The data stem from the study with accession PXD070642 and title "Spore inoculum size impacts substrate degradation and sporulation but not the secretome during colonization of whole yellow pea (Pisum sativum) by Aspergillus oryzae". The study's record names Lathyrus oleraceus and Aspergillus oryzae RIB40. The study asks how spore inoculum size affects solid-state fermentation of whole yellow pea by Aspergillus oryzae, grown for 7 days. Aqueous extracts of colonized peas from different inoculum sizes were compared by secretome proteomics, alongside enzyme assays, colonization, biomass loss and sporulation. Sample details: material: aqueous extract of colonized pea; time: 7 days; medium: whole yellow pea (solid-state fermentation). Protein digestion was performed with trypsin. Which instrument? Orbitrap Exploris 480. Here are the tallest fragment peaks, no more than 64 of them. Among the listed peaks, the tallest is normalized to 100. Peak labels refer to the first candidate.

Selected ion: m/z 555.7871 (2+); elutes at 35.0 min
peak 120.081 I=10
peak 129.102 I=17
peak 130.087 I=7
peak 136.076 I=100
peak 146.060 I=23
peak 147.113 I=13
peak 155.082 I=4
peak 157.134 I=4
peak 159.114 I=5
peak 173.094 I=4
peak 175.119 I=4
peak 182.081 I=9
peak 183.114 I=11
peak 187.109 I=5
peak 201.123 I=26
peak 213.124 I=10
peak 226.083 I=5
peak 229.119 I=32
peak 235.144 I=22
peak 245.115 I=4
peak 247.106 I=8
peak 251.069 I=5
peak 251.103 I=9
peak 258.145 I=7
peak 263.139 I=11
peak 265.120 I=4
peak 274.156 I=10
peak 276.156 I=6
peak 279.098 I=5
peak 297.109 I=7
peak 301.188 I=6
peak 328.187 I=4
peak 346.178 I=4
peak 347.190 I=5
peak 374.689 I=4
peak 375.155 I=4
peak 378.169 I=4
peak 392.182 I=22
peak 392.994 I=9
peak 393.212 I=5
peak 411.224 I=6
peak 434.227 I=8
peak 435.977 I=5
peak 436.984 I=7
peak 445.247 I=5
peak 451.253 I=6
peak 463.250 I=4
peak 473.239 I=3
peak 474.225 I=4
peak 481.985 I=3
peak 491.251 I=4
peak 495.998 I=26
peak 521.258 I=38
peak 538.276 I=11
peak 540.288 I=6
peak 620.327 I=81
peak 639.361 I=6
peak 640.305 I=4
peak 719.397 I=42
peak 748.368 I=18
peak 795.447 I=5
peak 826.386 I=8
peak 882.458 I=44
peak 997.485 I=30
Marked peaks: 147.113 [y1 +K], 276.156 [y2 +E], 347.190 [y3 +A], 434.227 [y4 +S], 521.258 [y5 +S], 620.327 [y6 +V], 719.397 [y7 +V], 882.458 [y8 +Y], 997.485 [y9 +D], 229.119 [b2 +LD], 392.182 [b3 +Y], 491.251 [b4 +V], 129.102 [y1-18], 130.087 [y1-17], 258.145 [y2-18], 473.239 [b4-18], 201.123 [a2], 159.114 [internal-VS-28], 187.109 [internal-VS], 235.144 [internal-YV-28], 251.103 [internal-DY-28], 263.139 [internal-YV], 279.098 [internal-DY], 378.169 [internal-DYV], 136.076 [imm(Y)]
Suggested sequence: LDYVVSSAEK, probability 99%
Modified residues: none
Error: -0.7 ppm
Matched intensity: 66%
Bond coverage: 9 of 9
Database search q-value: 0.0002
Source protein: Probable mannan endo-1,4-beta-mannosidase A (manA, Q2TXJ2)
Organism: Aspergillus oryzae
Observed mass: 1109.560 Da
Stretches of unproven order: none